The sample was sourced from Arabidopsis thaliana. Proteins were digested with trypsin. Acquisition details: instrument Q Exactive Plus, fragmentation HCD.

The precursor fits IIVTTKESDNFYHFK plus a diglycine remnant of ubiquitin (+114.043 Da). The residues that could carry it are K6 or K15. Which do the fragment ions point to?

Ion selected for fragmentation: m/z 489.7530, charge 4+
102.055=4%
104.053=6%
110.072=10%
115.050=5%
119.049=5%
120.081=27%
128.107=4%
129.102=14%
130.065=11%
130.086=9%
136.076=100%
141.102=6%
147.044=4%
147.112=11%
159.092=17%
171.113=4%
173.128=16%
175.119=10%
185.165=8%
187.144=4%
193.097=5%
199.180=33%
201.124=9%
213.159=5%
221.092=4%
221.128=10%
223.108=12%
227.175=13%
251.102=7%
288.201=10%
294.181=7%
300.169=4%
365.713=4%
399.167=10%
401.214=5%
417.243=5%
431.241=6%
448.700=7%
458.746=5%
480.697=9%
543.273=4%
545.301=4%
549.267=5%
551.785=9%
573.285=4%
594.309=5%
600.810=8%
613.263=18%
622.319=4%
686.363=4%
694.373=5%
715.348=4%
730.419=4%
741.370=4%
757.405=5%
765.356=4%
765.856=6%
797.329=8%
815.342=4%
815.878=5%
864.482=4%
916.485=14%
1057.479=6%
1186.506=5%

y1 at 147.112, y2 at 294.181 and y3 at 431.241: consistent with K6, not with K15. It sits on K6: IIVTTK[GG]ESDNFYHFK.

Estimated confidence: 0.99
Matched peaks: 147.112: y1, 294.181: y2, 431.241: y3, 594.309: y4, 741.370: y5, 1057.479: y8, 1186.506: y9, 765.356: y11²⁺, 815.878: y12²⁺, 227.175: b2, 129.102: y1-H2O, 130.086: y1-NH3, 199.180: a2, 173.128: internal VT-CO, 185.165: internal IV-CO, 201.124: internal VT, 213.159: internal IV, 102.055: Imm-E, 110.072: Imm-H, 120.081: Imm-F, 136.076: Imm-Y, 765.856: y11²⁺+i